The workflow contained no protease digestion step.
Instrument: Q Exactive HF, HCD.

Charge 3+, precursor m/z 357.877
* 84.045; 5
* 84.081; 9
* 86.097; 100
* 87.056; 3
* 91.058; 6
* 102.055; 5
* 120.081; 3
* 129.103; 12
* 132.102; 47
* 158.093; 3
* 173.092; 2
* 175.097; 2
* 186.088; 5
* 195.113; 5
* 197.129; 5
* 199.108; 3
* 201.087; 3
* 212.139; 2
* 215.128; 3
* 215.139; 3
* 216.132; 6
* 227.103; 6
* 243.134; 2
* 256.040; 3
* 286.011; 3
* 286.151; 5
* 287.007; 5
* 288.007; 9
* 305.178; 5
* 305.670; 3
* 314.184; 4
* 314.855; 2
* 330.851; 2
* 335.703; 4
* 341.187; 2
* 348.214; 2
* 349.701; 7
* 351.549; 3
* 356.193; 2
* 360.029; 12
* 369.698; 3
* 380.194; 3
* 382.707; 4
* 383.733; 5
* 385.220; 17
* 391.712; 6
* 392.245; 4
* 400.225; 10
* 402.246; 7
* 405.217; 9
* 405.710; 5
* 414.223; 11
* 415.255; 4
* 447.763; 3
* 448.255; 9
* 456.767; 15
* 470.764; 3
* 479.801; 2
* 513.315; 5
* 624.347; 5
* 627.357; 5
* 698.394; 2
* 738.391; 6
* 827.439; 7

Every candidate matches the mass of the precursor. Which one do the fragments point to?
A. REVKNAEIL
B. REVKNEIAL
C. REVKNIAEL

Candidate A.

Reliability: confident
Matched peaks:
84.045  E-H2O immonium
84.081  K-NH3 immonium
86.097  L/I immonium
87.056  N immonium
102.055  E immonium
132.102  y1
158.093  int NA-CO
173.092  int AE-CO
186.088  int NA
201.087  int AE
215.139  int EI-CO
243.134  int EI
286.151  b2
305.178  b5-H2O++
305.670  b5-NH3++
314.184  b5++
341.187  b6-NH3++
349.701  b6++
385.220  b3
405.217  b7-H2O++
405.710  b7-NH3++
414.223  b7++
470.764  b8++
513.315  b4
627.357  b5
698.394  b6
827.439  b7